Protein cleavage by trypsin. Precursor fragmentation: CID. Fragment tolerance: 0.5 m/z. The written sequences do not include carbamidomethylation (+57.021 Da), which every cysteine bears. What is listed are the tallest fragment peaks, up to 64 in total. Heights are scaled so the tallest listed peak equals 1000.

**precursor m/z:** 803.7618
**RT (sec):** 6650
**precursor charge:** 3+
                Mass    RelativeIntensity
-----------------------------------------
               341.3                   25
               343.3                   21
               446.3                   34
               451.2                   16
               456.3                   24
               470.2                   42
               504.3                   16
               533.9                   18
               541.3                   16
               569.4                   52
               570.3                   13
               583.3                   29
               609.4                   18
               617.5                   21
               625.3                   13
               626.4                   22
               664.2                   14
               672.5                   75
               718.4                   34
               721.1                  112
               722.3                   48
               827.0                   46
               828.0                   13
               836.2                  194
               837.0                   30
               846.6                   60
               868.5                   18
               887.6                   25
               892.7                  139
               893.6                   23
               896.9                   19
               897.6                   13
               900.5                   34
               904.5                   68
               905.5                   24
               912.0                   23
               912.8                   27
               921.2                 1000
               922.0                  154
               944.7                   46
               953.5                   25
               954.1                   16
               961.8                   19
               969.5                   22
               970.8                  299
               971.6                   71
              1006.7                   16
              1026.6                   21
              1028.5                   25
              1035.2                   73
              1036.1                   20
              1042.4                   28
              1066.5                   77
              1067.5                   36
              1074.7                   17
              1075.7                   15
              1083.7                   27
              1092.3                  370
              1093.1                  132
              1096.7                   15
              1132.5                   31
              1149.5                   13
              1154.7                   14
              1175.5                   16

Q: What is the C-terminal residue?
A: Lysine, symbol K.

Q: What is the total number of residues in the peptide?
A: Residue count: 23.

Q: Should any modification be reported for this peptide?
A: No, there is none to report.

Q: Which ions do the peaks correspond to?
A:
  446.3 y4
  583.3 y5 +H
  900.5 y8 +FAV
  1028.5 y9 +Q
  721.1 y14++
  836.2 y16++ +ET
  892.7 y17++ +I
  921.2 y18++ +G
  970.8 y19++ +V
  1035.2 y20++ +E
  1092.3 y21++ +N
  341.3 b3 +IIN
  470.2 b4 +E
  569.4 b5 +V
  626.4 b6 +G
  969.5 b9 +IET
  1026.6 b10 +G
  1083.7 b11 +G
  570.3 b5 isotope

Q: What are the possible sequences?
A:
#1 IINEVGIETGGANIQFAVHPTTK [0.99]

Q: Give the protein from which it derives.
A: Carbamoyl-phosphate synthase (carB, Q6MPJ5, Bdellovibrio bacteriovorus), residues 271 to 293.